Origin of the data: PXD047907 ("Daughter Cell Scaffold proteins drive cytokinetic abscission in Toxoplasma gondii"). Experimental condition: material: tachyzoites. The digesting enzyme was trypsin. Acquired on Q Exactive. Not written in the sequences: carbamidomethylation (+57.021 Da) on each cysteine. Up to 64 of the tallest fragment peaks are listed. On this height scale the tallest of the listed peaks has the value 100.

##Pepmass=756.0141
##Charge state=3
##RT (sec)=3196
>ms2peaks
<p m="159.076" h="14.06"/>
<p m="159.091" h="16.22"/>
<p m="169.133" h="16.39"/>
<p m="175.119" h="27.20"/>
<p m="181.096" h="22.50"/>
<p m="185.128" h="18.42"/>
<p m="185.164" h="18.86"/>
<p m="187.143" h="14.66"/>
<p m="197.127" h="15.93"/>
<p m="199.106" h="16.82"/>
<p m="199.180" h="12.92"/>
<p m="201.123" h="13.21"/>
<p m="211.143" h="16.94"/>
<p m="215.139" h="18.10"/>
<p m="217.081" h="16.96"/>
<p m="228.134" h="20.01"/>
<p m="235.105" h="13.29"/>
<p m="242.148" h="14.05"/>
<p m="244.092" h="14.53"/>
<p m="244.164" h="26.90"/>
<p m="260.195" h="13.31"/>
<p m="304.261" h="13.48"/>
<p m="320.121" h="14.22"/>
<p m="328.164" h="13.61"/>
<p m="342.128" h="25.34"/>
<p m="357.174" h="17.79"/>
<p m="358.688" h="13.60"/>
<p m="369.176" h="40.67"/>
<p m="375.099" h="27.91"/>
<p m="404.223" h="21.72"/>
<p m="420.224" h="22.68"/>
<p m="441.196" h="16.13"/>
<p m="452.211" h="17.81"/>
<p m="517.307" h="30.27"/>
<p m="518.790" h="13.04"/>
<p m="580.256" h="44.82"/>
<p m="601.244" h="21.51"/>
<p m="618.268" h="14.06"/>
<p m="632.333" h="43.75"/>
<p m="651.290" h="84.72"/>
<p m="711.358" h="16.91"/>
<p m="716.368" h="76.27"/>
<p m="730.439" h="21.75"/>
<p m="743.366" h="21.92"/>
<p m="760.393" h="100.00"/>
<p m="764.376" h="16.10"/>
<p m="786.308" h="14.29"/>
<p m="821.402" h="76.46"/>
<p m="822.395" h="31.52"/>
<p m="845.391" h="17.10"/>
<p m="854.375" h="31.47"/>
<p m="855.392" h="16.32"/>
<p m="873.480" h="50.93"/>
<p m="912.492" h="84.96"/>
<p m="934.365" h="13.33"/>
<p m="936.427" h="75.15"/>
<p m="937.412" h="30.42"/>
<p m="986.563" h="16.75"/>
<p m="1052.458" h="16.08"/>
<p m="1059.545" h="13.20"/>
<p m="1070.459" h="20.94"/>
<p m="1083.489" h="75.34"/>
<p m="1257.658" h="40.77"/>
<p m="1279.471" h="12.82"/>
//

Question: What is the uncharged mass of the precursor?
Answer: Subtract 1.00728 from the m/z and multiply the result by 3: 2265.020 Da.

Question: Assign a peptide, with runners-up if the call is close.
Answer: INEEDPGVDTLFDGIACCLK (0.99)

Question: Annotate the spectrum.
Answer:
mz,ion
228.134,b2
242.148,int(GIA)
260.195,y2
320.121,int(FDG)
342.128,int(EDP)
357.174,b3
369.176,int(DPGV)
420.224,y3
580.256,y4
601.244,b5
651.290,y5
764.376,y6
821.402,y7
854.375,b8
936.427,y8
1052.458,b10-H2O
1070.459,b10
1083.489,y9

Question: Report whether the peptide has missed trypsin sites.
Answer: Count: 0.